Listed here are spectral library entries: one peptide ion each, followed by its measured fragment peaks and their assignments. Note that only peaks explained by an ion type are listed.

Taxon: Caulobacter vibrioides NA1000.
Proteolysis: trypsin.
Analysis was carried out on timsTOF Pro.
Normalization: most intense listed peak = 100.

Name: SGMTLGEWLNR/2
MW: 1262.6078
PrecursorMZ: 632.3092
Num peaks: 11
276.104 8 b3
289.160 11 y2
359.138 26 b4-H2O
490.234 7 b5
551.276 11 y9-H2O(2+)
588.327 30 y4
623.799 9 precursor-NH3(2+)
717.366 18 y5
774.387 100 y6
887.484 47 y7
988.512 29 y8
Estimated confidence: high, 99%

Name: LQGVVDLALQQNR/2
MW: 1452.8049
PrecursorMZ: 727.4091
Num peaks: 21
242.149 22 b2
285.158 12 int. QGV
299.170 17 b3
398.242 52 b4
417.221 17 y3
480.275 13 b5-NH3
497.309 12 b5
528.251 10 y4-NH3
545.279 67 y4
594.316 15 b6-H2O
658.360 33 y5
670.861 8 y12(2+)
725.430 8 b7
729.397 63 y6
779.424 8 b8-NH3
796.459 32 b8
842.478 26 y7
957.517 67 y8
1056.580 100 y9
1155.654 8 y10
1212.667 61 y11
Estimated confidence: high, 99%

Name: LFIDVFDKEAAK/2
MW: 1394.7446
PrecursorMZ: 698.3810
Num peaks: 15
233.164 14 a2
261.159 10 b2
289.186 6 y3
376.184 4 int. FID
404.710 8 y7(2+)
489.267 4 b4
511.762 10 y9(2+)
546.321 18 y5
661.351 11 y6
808.420 18 y7
1005.496 4 y9-NH3
1022.518 19 y9
1135.598 54 y10
1282.670 26 y11
1395.751 100 precursor
Estimated confidence: high, 99%